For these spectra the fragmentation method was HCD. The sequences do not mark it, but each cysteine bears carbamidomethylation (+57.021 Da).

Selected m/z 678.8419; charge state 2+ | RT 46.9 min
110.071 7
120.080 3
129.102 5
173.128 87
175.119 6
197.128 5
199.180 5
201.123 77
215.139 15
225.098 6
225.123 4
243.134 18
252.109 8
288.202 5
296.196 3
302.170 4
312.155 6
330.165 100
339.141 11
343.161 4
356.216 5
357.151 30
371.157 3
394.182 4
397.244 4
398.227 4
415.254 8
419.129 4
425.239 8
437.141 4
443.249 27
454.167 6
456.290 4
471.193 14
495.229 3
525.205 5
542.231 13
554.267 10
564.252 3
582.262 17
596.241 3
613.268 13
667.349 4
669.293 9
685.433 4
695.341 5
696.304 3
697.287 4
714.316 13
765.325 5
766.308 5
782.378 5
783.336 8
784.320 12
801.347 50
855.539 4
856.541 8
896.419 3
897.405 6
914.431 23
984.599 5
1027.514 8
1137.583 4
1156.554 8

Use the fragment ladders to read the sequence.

Precursor m/z 678.8419 at 2+ works out to 1355.669 Da neutral mass.

Take water plus a proton (19.018) as the start and read the y series from the C-terminus:
y ion 357.151: +338.133 = a gap, not read here
y ion 471.193: +114.042 = N
y ion 542.231: +71.038 = A
y ion 613.268: +71.037 = A
y ion 714.316: +101.048 = T
y ion 801.347: +87.031 = S
y ion 914.431: +113.084 = L/I
y ion 1027.514: +113.083 = L/I
y ion 1156.554: +129.040 = E
Between the last y ion and the whole peptide (MH+): 200.12 = possibly L/I + S, or T + V (order not shown)

From the N-terminus, the b series, with one proton (1.007) as its origin:
b2 201.123: +200.116 = possibly L/I + S, or T + V (order not shown)
b3 330.165: +129.042 = E
b4 443.249: +113.084 = L/I
b ion 1137.583: +694.334 = a gap, not read here
Whole peptide (MH+, less water) minus the last b ion: 201.08 = possibly N + S (order not shown)

Between the cleavages of b 1137.583 and y 357.151, by the precursor mass: 137.05 = H

Combined: [gap 200.116]ELLSTAANH[gap 201.08]. These steps give only the mass of each gap. Mass does not tell L from I, so L stands for either.

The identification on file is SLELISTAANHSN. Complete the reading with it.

SL accounts for the 200.116 gap (calc. 200.116).
SN accounts for the 201.08 gap (calc. 201.075).
Its calculated mass is 1355.668 Da, and the precursor gives 1355.669.

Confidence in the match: firm, 99%
Assignments: 110.071 = imm. H | 173.128 = a2 | 201.123 = b2 | 215.139 = int LE-CO | 225.098 = int HS | 225.123 = int LE-H2O | 243.134 = int LE | 252.109 = int NH | 302.170 = a3 | 312.155 = b3-H2O | 330.165 = b3 | 339.141 = y3-H2O | 356.216 = int LEL | 357.151 = y3 | 394.182 = int AANH | 415.254 = a4 | 425.239 = b4-H2O | 443.249 = b4 | 454.167 = y4-NH3 | 471.193 = y4 | 525.205 = y5-NH3 | 542.231 = y5 | 596.241 = y6-NH3 | 613.268 = y6 | 696.304 = y7-H2O | 697.287 = y7-NH3 | 714.316 = y7 | 783.336 = y8-H2O | 784.320 = y8-NH3 | 801.347 = y8 | 896.419 = y9-H2O | 897.405 = y9-NH3 | 914.431 = y9 | 1027.514 = y10 | 1137.583 = b11 | 1156.554 = y11